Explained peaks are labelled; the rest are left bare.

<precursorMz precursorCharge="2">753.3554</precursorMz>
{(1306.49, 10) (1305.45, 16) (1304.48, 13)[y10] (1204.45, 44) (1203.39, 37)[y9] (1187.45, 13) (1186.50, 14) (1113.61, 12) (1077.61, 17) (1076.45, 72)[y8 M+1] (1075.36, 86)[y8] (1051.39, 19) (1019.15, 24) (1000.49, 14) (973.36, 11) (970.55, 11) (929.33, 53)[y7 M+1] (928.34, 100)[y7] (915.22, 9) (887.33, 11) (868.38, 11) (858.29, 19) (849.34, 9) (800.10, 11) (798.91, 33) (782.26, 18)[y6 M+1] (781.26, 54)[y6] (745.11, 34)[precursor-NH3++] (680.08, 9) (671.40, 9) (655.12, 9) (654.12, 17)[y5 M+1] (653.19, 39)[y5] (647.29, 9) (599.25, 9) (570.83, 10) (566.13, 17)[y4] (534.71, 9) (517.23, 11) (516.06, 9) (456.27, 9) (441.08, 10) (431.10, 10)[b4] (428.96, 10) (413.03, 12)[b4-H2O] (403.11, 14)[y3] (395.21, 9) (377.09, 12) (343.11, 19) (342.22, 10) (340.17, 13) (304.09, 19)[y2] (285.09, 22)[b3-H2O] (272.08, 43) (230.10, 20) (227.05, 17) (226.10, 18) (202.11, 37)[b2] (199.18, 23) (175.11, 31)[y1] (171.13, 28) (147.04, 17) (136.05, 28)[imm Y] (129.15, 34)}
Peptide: NSTQFFQSYVER (0.99)
Modifications: none; Theoretical neutral mass: 1504.6947 Da; Precursor mass error: +1.1 ppm; Share of listed intensity explained: 51%; Cleavages seen: 10 of 11; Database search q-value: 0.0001; Precursor neutral mass: 1504.696 Da; Order not fixed by the main ion series: N1-S2

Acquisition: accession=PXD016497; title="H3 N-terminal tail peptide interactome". The analysed material came from Xenopus laevis. Sample conditions: material: egg extract; extract: biotinylated H3.3 N-terminal tail peptide pull-down, streptavidin beads. Digestion enzyme: trypsin. Acquisition details: instrument Orbitrap Fusion, fragmentation HCD. MS2 resolution: low (0.5 m/z tolerance).